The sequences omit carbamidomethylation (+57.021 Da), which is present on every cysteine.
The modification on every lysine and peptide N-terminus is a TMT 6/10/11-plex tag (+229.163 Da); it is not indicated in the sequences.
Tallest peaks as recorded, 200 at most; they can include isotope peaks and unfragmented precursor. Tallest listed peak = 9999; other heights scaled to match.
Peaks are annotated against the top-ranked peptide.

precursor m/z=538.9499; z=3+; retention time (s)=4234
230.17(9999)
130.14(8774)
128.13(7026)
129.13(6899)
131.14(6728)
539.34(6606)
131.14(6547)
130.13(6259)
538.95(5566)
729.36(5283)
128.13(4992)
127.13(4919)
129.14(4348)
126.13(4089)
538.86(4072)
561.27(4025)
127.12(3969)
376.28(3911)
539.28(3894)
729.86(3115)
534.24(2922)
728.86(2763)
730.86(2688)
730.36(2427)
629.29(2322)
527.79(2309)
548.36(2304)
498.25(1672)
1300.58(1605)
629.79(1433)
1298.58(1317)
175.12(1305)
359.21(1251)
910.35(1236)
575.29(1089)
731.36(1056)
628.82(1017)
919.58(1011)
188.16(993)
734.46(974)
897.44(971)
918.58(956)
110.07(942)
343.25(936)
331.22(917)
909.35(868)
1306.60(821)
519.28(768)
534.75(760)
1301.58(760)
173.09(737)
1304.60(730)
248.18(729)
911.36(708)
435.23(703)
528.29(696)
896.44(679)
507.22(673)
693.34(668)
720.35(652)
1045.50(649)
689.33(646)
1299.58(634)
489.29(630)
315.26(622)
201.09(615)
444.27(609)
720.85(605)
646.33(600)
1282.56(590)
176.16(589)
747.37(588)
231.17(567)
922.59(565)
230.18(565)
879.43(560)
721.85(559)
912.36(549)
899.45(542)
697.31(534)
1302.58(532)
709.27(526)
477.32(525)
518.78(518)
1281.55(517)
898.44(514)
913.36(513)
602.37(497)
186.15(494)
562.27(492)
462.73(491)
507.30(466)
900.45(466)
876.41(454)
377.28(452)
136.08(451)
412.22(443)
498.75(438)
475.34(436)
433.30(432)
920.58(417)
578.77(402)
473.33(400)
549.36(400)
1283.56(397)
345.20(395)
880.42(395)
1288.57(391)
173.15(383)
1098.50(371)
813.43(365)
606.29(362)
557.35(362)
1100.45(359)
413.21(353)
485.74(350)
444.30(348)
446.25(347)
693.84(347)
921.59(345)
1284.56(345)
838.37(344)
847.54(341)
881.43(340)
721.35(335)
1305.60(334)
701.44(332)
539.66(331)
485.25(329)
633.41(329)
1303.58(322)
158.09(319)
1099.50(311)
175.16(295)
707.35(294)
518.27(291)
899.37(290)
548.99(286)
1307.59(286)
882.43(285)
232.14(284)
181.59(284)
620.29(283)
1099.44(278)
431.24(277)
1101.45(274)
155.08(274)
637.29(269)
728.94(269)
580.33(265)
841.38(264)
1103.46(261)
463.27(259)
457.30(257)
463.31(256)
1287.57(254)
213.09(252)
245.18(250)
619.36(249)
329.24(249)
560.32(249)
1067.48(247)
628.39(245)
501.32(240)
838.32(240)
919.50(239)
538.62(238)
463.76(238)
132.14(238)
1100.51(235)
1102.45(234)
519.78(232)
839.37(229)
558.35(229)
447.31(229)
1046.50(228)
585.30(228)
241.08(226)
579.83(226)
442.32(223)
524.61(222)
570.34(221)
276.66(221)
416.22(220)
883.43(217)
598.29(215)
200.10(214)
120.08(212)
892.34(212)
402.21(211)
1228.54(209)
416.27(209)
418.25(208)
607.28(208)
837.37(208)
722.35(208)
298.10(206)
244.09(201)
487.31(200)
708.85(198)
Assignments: 376.28 -> y(1) +K, 477.32 -> y(2) +T, 548.36 -> y(3) +A, 813.43 -> y(6) +GAD(na), 463.76 -> y(7)^2 +L, 527.79 -> y(8)^2 +Q, 585.30 -> y(9)^2 +D, 628.82 -> y(10)^2 +S, 359.21 -> b(1) +E, 446.25 -> b(2) +S, 561.27 -> b(3) +D, 689.33 -> b(4) +Q, 1067.48 -> b(8), 518.78 -> y(8)-H2O^2, 519.28 -> y(8)-NH3^2, 331.22 -> a(1), 418.25 -> a(2), 538.95 -> parent^3, 230.17 -> tag ion, 126.13 -> tag reporter, 127.12 -> tag reporter, 127.13 -> tag reporter, 128.13 -> tag reporter, 128.13 -> tag reporter, 129.13 -> tag reporter, 129.14 -> tag reporter, 130.13 -> tag reporter, 130.14 -> tag reporter, 131.14 -> tag reporter, 131.14 -> tag reporter, 132.14 -> tag reporter iso1, 231.17 -> tag ion iso1, 377.28 -> y(1) iso1, 519.78 -> y(8)-NH3^2 iso1, 528.29 -> y(8)^2 iso1, 539.28 -> parent^3 iso1, 549.36 -> y(3) iso1, 562.27 -> b(3) iso1
Match: ESDQLGADATK plus a sodium ion in place of a proton (+21.982 Da), site not determined
Match confidence: 0.90
Other possibilities: none in contention
Precursor neutral mass: 1613.828 Da

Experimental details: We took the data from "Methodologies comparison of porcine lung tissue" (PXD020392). This sample is of Sus scrofa domesticus origin. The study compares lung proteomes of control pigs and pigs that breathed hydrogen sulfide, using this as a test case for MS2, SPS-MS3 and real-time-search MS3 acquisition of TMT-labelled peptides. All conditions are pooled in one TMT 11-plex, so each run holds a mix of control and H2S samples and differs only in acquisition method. The sample: material: lung tissue; tmt mix: control and hydrogen sulfide inhalation lung samples; fraction: fraction 4. The proteins were cleaved with trypsin. Spectra were acquired by HCD fragmentation; the instrument was Orbitrap Fusion Lumos.